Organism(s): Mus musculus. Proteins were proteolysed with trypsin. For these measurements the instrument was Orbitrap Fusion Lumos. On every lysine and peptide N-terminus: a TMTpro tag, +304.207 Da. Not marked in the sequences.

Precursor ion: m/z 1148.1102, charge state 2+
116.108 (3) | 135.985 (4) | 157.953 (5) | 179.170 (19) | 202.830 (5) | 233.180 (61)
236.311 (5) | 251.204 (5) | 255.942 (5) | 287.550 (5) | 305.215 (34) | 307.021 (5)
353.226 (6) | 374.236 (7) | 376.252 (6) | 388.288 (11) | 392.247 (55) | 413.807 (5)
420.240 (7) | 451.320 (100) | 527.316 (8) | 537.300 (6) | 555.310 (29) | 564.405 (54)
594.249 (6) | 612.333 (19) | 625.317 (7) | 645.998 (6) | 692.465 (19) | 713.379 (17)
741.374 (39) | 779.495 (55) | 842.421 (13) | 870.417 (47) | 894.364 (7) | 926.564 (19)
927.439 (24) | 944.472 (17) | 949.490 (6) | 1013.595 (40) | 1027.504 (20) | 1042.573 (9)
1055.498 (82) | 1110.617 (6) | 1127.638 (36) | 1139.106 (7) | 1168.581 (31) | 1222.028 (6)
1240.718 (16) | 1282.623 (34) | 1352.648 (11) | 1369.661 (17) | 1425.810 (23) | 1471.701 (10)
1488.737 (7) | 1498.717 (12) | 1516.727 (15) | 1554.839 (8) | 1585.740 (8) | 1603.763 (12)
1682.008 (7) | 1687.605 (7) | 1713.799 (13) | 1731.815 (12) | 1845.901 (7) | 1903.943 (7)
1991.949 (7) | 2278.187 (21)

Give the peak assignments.
| m/z | ion |
|---|---|
| 305.215 | intact tag |
| 392.247 | b1 |
| 451.320 | y1 |
| 527.316 | a2 |
| 537.300 | b2-H2O |
| 555.310 | b2 |
| 564.405 | y2 |
| 612.333 | b3 |
| 692.465 | y3 |
| 713.379 | a4 |
| 741.374 | b4 |
| 779.495 | y4 |
| 842.421 | a5 |
| 870.417 | b5 |
| 926.564 | y5 |
| 927.439 | b6 |
| 1013.595 | y6 |
| 1027.504 | a7 |
| 1055.498 | b7 |
| 1110.617 | y7-NH3 |
| 1127.638 | y7 |
| 1139.106 | prec-H2O 2+ |
| 1168.581 | b8 |
| 1240.718 | y8 |
| 1282.623 | b9 |
| 1369.661 | b10 |
| 1425.810 | y10 |
| 1488.737 | a11 |
| 1498.717 | b11-H2O |
| 1516.727 | b11 |
| 1554.839 | y11 |
| 1585.740 | b12-H2O |
| 1603.763 | b12 |
| 1713.799 | b13-H2O |
| 1731.815 | b13 |

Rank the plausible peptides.
SYGEEGQLNSFSQLK
Chance of being right: 0.99